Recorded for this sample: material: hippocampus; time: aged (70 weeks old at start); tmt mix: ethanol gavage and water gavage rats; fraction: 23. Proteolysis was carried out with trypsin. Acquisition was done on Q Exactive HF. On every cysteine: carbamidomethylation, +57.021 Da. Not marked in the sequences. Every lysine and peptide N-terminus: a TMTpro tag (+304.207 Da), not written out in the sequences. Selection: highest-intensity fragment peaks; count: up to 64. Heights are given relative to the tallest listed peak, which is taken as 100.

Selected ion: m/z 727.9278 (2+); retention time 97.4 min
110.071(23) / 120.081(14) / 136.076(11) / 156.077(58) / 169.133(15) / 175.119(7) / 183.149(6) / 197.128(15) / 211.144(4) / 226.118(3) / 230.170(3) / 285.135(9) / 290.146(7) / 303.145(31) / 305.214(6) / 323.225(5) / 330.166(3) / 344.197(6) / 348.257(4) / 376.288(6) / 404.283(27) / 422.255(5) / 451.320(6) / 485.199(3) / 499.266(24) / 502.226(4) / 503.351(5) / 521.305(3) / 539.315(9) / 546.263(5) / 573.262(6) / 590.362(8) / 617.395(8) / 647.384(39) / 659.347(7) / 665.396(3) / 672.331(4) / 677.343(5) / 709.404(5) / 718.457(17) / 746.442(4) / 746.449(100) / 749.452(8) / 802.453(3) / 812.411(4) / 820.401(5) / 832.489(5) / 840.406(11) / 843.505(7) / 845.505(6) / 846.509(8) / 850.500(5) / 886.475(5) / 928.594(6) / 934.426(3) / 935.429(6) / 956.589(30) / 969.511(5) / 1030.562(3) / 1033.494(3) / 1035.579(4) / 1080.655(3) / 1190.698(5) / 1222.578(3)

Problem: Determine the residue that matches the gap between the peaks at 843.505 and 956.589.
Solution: That is a gap of 113.084, so it matches leucine or isoleucine (L/I) (residue mass 113.084).

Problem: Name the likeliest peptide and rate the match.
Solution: {"VWGVPIPVFH": "99%"}

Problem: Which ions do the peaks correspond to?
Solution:
156.077,y1
303.145,y2
499.266,y4
709.404,y6
404.283,b1
590.362,b2
647.384,b3
746.449,b4
843.505,b5
956.589,b6
285.135,y2-H2O
376.288,a1
718.457,a4
928.594,a6
169.133,int VP-CO
183.149,int PI-CO
197.128,int VP
211.144,int PI
344.197,int PVF
110.071,Imm-H
120.081,Imm-F
305.214,tag ion